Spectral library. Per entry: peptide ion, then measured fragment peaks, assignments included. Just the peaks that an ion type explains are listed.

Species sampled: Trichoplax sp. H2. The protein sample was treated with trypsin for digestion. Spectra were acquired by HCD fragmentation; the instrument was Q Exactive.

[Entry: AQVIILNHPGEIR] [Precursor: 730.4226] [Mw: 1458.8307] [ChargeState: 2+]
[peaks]
175.118  301 (y1);
200.103  999 (b2);
228.135  689 (int(QV));
288.202  249 (y2);
299.171  857 (b3);
412.256  155 (b4);
571.319  714 (y5);
708.372  493 (y6);
935.500  314 (y8);
1048.583  591 (y9)
Assignment confidence: near certain, 99%

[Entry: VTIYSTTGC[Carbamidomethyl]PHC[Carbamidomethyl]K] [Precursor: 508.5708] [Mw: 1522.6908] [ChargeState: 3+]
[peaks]
110.071  999 (Imm-H);
129.102  675 (y1-H2O);
130.086  218 (y1-NH3);
133.043  126 (Imm-C(cam));
136.075  785 (Imm-Y);
147.113  387 (y1);
173.128  798 (a2);
183.113  84 (b2-H2O);
187.143  336 (int(TI-CO));
197.127  45 (int(TI-H2O));
201.123  389 (b2);
215.139  81 (int(TI));
249.159  474 (int(IY-CO));
277.154  373 (int(IY));
296.197  179 (b3-H2O);
307.143  216 (y2);
480.700  46 (y8 2+);
524.223  62 (y9 2+);
541.255  278 (y4);
605.754  78 (y10 2+);
758.307  173 (y6);
859.360  63 (y7);
960.406  70 (y8);
1047.429  220 (y9)
Assignment confidence: near certain, 99%

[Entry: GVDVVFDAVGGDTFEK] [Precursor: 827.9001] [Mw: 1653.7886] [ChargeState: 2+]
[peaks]
129.103  454 (a2);
130.086  69 (y1-NH3);
147.113  74 (y1);
157.097  257 (b2);
228.134  115 (int(AVG));
272.124  999 (b3);
343.198  350 (a4);
371.192  676 (b4);
442.268  144 (a5);
470.262  107 (b5);
524.269  147 (y4);
696.317  95 (y6);
753.341  516 (y7);
852.400  129 (y8);
923.443  118 (y9);
1038.476  140 (y10);
1185.547  525 (y11);
1284.610  145 (y12)
Assignment confidence: near certain, 99%